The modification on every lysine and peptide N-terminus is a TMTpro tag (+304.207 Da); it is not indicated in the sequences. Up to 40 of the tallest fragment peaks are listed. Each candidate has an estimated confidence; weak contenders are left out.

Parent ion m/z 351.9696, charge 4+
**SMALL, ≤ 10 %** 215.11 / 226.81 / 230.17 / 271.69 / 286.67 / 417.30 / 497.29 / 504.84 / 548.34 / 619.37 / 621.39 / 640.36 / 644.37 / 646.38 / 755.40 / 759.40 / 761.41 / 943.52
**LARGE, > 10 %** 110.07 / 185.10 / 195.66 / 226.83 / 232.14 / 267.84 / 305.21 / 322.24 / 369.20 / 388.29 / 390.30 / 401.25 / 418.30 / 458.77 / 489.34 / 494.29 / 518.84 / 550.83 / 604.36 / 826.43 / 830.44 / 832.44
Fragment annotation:
| m/z | ion |
|---|---|
| 232.14 | y2 |
| 369.20 | y3 |
| 185.10 | y3(2+) |
| 401.25 | y4(2+) |
| 267.84 | y4(3+) |
| 458.77 | y5(2+) |
| 494.29 | y6(2+) |
| 418.30 | b1 |
| 489.34 | b2 |
| 604.36 | b3 |
| 518.84 | b4(2+) |
| 215.11 | y2-NH3 |
| 390.30 | a1 |
| 548.34 | int DK |
| 619.37 | int ADK |
| 110.07 | imm. H |
| 305.21 | intact tag |
Call: IADKHGR
Match confidence: 0.99
Precursor mass error: -0.1 ppm; Matched intensity: 73%; Bond coverage: 5 of 6

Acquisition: The protein sample was treated with trypsin for digestion. The peptides were measured on Orbitrap Fusion Lumos.